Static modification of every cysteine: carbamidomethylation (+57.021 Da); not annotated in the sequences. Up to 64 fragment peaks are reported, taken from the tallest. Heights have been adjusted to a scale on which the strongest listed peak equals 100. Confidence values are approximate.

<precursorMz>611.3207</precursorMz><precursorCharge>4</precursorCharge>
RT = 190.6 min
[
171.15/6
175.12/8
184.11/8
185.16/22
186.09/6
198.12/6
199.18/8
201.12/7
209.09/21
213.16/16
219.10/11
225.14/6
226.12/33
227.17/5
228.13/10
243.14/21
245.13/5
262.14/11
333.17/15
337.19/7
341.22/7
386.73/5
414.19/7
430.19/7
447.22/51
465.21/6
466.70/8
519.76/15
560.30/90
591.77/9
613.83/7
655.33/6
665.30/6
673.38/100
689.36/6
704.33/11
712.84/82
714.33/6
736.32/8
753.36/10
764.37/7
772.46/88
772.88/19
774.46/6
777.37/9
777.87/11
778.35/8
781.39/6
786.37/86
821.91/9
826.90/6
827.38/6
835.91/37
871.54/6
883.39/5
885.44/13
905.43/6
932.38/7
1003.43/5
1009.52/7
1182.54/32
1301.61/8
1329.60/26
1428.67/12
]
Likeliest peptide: not identified
Measured neutral mass: 2441.254 Da

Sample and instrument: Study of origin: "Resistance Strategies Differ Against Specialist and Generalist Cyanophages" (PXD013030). Sample details: organism: Synechococcus; treatment: cyanophage infection. Proteolytic enzyme: trypsin. The spectra come from Q Exactive, and fragmentation was by HCD.